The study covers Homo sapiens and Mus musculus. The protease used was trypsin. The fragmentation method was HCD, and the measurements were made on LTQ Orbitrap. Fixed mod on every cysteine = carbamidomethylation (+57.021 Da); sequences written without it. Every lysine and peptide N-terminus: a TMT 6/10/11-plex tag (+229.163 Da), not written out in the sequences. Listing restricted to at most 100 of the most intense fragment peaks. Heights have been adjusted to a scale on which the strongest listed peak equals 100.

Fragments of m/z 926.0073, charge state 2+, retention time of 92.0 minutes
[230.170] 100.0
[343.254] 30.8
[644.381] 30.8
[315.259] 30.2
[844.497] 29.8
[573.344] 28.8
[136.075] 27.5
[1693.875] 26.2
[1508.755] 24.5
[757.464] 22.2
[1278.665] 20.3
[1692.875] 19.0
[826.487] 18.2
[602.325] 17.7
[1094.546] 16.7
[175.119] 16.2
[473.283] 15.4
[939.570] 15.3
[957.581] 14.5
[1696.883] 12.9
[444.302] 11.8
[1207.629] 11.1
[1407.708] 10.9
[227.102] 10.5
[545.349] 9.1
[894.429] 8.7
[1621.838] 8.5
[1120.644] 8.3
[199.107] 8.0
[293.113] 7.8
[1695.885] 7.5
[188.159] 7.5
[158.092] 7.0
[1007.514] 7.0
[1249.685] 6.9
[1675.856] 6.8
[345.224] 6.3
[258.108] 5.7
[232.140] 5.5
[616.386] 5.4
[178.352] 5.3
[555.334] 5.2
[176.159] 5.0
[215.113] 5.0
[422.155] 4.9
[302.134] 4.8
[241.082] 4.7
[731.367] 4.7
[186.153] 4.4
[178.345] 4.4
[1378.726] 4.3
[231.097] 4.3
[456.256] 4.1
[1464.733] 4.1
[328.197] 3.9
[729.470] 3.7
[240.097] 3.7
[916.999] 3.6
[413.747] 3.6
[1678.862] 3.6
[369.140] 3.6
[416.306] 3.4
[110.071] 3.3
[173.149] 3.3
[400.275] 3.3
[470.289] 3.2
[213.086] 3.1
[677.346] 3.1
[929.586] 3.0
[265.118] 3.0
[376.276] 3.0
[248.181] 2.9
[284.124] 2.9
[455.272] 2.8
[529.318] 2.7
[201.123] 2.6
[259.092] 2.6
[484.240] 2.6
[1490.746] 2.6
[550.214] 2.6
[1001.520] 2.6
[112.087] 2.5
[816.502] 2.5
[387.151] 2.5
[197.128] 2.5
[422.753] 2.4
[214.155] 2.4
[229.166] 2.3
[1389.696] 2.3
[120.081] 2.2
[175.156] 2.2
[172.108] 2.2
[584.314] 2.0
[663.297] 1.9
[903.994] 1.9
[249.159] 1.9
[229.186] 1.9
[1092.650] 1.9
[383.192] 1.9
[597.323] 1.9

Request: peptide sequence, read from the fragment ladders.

Precursor (2+) at m/z 926.0073: neutral mass 1850.000 Da.

y-ion series, C-terminus onward, starting at 19.018 (water plus a proton):
y1 175.119: +156.101 = R
y2 232.140: +57.021 = G
y3 345.224: +113.084 = L/I
y4 473.283: +128.059 = Q
y5 602.325: +129.042 = E
y6 731.367: +129.042 = E
y7 894.429: +163.062 = Y
y8 1007.514: +113.085 = L/I
y9 1094.546: +87.032 = S
y10 1207.629: +113.083 = L/I
y11 1278.665: +71.036 = A
y12 1407.708: +129.043 = E
y13 1508.755: +101.047 = T
Difference between MH+ and the last y ion: 342.25 = L/I with the terminal +229.16

b-ion ladder, read starting at the N-terminus, from a single proton (1.007):
b1 343.254: +342.247 = L/I with the terminal +229.16
b2 444.302: +101.048 = T
b3 573.344: +129.042 = E
b4 644.381: +71.037 = A
b5 757.464: +113.083 = L/I
b6 844.497: +87.033 = S
b7 957.581: +113.084 = L/I
b8 1120.644: +163.063 = Y
b9 1249.685: +129.041 = E
b10 1378.726: +129.041 = E

With a calculated mass of 1849.999 Da, LTEALSLYEEQLGR is the matched peptide. Caveat: nothing in these steps tells L from I.

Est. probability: 99%
Peak assignments: immonium R-NH3 = 112.09, immonium Y = 136.08, y1-NH3+ = 158.09, y1+ = 175.12, internal-LS = 201.12, internal-TE-H2O = 213.09, y2-NH3+ = 215.11, cleaved tag = 230.17, internal-TE = 231.10, y2+ = 232.14, internal-EQ-H2O = 240.10, internal-EE-H2O = 241.08, internal-EQ = 258.11, internal-EE = 259.09, internal-YE-CO = 265.12, internal-TEA-H2O = 284.12, internal-YE = 293.11, internal-TEA = 302.13, a1+ = 315.26, y3-NH3+ = 328.20, b1+ = 343.25, y3+ = 345.22, internal-EEQ-H2O = 369.14, internal-EEQ = 387.15, a2+ = 416.31, internal-YEE = 422.16, b2+ = 444.30, y4-H2O+ = 455.27, y4-NH3+ = 456.26, y4+ = 473.28, a3+ = 545.35, internal-YEEQ = 550.21, b3-H2O+ = 555.33, b3+ = 573.34, y5-H2O+ = 584.31, y5+ = 602.33, a4+ = 616.39, b4+ = 644.38, a5+ = 729.47, y6+ = 731.37, b5+ = 757.46, a6+ = 816.50, b6-H2O+ = 826.49, b6+ = 844.50, y7+ = 894.43, precursor-H2O++ = 917.00, a7+ = 929.59, b7-H2O+ = 939.57, b7+ = 957.58, y8+ = 1007.51, a8+ = 1092.65, y9+ = 1094.55, b8+ = 1120.64, y10+ = 1207.63, b9+ = 1249.69, y11+ = 1278.67, b10+ = 1378.73, y12-H2O+ = 1389.70, y12+ = 1407.71, y13-H2O+ = 1490.75, y13+ = 1508.76